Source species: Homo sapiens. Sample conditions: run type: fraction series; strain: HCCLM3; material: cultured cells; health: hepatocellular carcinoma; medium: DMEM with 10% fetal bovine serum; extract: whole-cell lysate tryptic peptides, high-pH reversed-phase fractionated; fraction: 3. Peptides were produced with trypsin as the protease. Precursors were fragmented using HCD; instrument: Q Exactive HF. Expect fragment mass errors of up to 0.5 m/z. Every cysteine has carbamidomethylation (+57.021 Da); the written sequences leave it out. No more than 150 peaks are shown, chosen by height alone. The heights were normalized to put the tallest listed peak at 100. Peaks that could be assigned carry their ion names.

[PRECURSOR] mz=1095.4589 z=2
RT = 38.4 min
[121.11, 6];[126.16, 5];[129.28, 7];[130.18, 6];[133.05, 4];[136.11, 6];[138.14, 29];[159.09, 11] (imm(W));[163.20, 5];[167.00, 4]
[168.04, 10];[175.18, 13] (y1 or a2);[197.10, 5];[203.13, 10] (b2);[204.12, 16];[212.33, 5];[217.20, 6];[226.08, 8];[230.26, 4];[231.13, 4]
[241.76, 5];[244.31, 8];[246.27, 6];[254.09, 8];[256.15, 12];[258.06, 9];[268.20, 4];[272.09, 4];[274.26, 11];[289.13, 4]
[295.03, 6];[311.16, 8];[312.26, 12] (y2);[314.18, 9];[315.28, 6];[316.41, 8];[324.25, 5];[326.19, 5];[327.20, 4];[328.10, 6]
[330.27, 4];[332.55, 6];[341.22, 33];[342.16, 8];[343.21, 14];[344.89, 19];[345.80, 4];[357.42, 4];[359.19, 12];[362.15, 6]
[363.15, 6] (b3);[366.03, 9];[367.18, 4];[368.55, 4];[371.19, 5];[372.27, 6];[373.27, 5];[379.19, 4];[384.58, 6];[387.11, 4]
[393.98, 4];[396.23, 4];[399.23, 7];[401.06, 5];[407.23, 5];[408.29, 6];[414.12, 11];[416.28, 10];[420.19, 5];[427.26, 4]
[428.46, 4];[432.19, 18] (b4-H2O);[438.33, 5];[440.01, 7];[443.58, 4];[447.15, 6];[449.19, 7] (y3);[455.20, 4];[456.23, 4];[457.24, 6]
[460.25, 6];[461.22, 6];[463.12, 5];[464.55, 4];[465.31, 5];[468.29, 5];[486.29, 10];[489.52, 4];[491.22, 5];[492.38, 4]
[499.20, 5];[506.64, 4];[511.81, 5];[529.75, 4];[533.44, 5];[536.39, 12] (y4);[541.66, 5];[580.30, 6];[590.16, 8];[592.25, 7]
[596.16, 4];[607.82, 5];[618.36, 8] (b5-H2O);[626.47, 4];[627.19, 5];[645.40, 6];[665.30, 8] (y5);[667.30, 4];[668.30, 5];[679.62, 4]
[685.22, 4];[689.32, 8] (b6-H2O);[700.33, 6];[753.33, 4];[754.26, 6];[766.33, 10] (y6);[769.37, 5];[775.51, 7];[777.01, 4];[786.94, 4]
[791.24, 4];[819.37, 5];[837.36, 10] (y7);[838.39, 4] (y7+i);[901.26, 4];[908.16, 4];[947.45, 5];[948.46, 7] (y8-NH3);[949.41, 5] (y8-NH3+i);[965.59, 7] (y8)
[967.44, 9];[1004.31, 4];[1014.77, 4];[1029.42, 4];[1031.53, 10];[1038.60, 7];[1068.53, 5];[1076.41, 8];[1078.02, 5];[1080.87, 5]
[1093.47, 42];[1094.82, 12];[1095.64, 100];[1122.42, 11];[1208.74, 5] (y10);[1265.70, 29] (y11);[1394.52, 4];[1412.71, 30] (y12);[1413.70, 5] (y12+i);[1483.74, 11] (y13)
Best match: DSCSWAAFGDQQATESHHR
Est. probability: 99%
PTMs: only the fixed ones
Monoisotopic mass: 2188.8981 Da
Mass error: +2.4 ppm
Matched intensity: 20%
Species: Homo sapiens
Residues whose order the peaks leave open: D1-S2, S4-A6, D10-Q11, H18-R19